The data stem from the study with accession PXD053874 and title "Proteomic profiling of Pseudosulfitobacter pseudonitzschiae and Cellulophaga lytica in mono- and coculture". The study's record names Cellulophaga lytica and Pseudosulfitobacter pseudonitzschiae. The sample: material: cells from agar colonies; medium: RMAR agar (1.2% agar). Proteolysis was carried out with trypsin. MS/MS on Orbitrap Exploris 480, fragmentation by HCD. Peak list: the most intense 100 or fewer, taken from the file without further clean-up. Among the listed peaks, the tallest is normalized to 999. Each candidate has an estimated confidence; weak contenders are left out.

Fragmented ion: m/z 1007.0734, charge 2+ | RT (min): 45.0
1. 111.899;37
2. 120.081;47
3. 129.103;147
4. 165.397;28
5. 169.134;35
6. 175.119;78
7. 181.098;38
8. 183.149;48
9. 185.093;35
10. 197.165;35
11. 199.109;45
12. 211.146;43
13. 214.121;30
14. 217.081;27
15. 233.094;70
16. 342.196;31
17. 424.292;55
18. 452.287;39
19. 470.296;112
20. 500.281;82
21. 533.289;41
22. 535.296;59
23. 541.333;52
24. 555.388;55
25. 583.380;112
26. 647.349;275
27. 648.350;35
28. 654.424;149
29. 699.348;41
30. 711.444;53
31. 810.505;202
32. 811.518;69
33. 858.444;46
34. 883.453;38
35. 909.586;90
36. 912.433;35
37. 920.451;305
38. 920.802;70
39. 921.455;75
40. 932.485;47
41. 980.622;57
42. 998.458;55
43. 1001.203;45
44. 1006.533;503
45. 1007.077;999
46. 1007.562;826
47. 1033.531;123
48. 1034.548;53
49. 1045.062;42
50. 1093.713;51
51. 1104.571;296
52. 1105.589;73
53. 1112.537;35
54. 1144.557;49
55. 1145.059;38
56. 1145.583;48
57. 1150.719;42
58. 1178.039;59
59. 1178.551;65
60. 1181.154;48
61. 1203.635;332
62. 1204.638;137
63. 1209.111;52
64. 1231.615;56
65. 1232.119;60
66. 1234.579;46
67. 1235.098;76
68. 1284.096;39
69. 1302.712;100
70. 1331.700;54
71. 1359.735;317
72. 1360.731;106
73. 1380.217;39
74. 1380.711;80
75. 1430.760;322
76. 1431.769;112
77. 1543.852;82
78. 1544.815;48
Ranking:
1. KLLDIAGVVALGTDFPVER (prob. 0.99)
Elemental formula: C92H153N23O27
Mass error: +0.8 ppm
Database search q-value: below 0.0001
Source protein: Amidohydrolase 3 (Celly_2288, F0RGB7)
Residues: 426-444
Residues the ladder does not order: K1-D4, T13-D14, P16-E18
Ions assigned: 120.08 is F immonium, 175.12 is y(1), 217.08 is TD internal, 452.29 is b(4)-H2O, 470.30 is b(4), 500.28 is y(4), 555.39 is a(5), 583.38 is b(5), 647.35 is y(5), 648.35 is y(5) isotope, 654.42 is b(6), 711.44 is b(7), 810.51 is b(8), 909.59 is b(9), 920.45 is y(8), 921.46 is y(8) isotope, 980.62 is b(10), 1007.08 is prec++, 1033.53 is y(9), 1093.71 is b(11), 1104.57 is y(10), 1150.72 is b(12), 1203.64 is y(11), 1204.64 is y(11) isotope, 1302.71 is y(12), 1359.74 is y(13), 1360.73 is y(13) isotope, 1430.76 is y(14), 1431.77 is y(14) isotope, 1543.85 is y(15)